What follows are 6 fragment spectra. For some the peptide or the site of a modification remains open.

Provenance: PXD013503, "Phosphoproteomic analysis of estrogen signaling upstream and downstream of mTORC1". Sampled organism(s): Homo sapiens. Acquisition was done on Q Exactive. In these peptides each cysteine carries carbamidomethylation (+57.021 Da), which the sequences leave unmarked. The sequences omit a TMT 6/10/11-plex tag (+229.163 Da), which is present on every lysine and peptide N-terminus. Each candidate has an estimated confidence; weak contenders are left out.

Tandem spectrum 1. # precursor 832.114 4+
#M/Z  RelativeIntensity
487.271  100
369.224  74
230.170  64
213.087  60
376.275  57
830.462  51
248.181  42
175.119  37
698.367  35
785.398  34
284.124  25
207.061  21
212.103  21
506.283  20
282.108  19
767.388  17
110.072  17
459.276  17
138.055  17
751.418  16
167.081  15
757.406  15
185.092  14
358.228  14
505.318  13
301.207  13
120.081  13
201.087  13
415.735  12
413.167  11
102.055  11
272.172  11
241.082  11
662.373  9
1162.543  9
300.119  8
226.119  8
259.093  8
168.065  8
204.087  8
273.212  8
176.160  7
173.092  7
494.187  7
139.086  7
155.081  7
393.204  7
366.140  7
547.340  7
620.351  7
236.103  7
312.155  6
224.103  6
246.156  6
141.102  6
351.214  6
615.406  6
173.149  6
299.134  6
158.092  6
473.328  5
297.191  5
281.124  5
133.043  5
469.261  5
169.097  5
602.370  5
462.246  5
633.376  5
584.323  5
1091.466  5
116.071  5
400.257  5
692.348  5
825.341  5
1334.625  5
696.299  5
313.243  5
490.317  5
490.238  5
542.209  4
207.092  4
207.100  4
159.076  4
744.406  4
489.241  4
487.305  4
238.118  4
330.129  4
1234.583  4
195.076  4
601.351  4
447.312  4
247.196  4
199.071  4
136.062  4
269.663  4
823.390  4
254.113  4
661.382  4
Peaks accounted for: -
Best match: unidentified

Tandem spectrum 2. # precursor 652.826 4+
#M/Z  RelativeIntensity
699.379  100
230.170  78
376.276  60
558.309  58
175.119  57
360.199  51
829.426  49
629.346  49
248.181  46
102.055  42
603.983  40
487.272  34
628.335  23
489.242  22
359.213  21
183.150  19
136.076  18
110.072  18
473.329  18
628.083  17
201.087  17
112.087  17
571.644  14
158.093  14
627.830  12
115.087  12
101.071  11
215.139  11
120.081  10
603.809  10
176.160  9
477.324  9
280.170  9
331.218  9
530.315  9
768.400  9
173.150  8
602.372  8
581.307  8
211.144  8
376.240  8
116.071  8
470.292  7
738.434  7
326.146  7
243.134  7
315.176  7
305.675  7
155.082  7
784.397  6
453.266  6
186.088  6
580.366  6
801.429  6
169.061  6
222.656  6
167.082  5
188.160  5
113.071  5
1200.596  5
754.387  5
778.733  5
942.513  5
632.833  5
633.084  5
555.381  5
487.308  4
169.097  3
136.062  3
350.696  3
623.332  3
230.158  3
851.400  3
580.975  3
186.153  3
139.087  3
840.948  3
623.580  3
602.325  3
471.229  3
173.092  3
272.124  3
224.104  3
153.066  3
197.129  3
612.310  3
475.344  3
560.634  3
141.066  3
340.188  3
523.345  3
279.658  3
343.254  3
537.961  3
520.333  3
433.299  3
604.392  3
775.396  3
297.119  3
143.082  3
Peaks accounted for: {"immonium Q": 101.071, "immonium E": 102.055, "immonium R-NH3": 112.087, "internal-AA-CO": 115.087, "internal-AA": 143.082, "y1-NH3": 158.093, "internal-AE-CO": 173.092, "y1": 175.119, "internal-PI-CO": 183.150, "internal-GQ": 186.088, "internal-AE": 201.087, "internal-PI": 211.144, "internal-EL-CO": 215.139, "intact tag": 230.170, "internal-EL": 243.134, "internal-AAE": 272.124, "a1": 331.218, "internal-PIE": 340.188, "b1": 359.213, "y3": 360.199, "y4-H2O": 471.229, "b2": 487.272, "y4": 489.242, "a3": 530.315, "b12+++": 537.961, "b3": 558.309, "b13+++": 580.975, "b13+++ 13C": 581.307, "y5": 602.325, "precursor-H3PO4++++": 627.830, "precursor-H3PO4++++ 13C": 628.083, "precursor-H3PO4++++ 13C2": 628.335, "b4": 629.346, "y6": 699.379, "a6": 801.429, "b6": 829.426, "b7": 942.513, "b9": 1200.596}
Best match: EQAAAELEEVRRES(+79.97)PIEGQR at M+2
ID confidence: 99%
Calculated monoisotopic mass: 2605.2700 Da
Protein match: Coiled-coil domain-containing protein 149 (CCDC149, Q6ZUS6)
Protein positions: 401-420
Order not fixed by the main ion series: A5-E6, V10-R12, G18-Q19

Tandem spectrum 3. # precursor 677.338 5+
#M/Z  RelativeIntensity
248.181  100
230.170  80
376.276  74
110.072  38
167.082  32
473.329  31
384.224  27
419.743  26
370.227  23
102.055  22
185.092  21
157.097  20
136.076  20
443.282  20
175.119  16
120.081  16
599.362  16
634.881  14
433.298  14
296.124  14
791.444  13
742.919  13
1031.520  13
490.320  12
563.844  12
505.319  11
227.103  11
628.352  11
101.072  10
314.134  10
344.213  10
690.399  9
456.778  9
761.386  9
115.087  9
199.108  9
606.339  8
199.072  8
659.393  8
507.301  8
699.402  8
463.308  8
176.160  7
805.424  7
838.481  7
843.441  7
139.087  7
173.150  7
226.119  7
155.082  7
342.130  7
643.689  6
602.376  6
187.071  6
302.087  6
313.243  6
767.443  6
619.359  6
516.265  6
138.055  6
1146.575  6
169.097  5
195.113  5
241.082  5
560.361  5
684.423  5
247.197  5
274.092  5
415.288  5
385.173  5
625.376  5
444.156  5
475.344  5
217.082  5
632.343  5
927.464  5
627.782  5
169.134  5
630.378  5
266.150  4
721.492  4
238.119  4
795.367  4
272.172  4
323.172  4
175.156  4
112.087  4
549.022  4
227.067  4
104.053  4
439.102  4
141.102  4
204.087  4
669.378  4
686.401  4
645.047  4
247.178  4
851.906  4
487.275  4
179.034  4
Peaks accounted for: -
Best match: unknown

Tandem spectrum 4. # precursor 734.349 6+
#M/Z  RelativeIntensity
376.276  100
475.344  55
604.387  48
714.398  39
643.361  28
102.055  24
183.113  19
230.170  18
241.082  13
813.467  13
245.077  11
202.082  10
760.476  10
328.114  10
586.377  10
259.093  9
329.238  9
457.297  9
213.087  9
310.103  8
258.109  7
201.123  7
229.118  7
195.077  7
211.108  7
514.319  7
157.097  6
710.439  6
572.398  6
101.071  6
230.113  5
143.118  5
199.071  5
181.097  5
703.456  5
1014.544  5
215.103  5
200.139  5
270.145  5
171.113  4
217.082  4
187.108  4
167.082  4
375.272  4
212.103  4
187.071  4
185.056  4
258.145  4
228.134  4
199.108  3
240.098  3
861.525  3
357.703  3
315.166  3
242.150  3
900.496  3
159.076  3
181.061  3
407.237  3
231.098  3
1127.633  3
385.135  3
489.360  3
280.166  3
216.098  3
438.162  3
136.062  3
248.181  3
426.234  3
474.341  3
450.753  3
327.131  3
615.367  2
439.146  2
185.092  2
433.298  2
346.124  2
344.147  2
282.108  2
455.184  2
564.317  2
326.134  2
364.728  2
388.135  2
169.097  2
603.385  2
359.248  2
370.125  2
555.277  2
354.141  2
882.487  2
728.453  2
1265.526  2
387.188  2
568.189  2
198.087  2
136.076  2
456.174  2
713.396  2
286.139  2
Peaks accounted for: -
Best match: no peptide assigned

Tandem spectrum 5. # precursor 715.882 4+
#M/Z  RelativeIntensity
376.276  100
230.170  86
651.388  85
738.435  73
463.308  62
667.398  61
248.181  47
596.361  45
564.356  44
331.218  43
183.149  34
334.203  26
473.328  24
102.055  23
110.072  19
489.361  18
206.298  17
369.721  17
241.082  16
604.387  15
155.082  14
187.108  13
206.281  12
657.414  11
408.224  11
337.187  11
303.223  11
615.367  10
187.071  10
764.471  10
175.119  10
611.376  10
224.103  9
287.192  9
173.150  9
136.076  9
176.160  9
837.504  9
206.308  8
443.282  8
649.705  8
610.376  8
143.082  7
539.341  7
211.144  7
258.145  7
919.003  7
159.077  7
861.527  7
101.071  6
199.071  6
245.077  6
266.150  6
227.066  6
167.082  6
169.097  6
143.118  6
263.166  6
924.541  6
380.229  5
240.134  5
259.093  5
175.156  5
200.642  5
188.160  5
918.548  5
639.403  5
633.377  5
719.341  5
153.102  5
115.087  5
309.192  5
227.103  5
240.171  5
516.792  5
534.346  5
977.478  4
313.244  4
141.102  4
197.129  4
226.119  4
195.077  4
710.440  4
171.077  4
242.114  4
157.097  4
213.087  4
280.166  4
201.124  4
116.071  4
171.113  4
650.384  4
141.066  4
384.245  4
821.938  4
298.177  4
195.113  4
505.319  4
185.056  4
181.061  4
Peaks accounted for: -
Best match: no peptide assigned

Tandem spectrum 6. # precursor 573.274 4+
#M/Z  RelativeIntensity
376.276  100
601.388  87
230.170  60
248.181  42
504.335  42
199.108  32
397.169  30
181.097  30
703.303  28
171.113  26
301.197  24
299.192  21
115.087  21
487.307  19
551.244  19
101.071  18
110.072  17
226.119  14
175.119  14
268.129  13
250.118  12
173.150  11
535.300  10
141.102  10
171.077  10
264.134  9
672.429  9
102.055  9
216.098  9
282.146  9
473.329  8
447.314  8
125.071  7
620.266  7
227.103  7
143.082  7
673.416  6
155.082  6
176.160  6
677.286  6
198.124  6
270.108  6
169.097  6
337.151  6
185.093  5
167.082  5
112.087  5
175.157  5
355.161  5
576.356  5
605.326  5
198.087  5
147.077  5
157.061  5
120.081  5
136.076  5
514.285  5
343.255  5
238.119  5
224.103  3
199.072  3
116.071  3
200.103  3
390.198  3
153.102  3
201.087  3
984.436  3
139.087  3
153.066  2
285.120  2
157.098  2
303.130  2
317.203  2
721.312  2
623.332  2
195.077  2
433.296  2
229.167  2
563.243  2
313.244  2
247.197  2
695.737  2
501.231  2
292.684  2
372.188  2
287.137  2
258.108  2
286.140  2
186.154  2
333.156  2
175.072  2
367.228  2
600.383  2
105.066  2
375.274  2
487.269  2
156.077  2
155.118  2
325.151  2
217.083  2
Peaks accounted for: {"immonium Q": 101.071, "intact tag": 230.170, "internal-PTS-H2O": 268.129, "internal-SSQ-H2O": 285.120, "internal-PTS": 286.140, "internal-SQA": 287.137, "y3-NH3++": 292.684, "y3++": 301.197, "internal-SSQ": 303.130, "y1": 376.276, "b1": 397.169, "y2-NH3": 487.307, "internal-PTSSQ": 501.231, "y2": 504.335, "b3": 551.244, "y3": 601.388, "b4-H3PO4": 620.266, "y4": 672.429, "b5-H3PO4": 721.312}
Best match: S(+79.97)PGS(+79.97)TPTTPTSSQAPQK
ID confidence: 55%
Also possible: S(+79.97)PGST(+79.97)PTTPTSSQAPQK, probability 35%; S(+79.97)PGSTPTT(+79.97)PTSSQAPQK, probability 5%
Protein match: Nuclear pore complex protein Nup214 (NUP214, P35658)
Protein positions: 430-446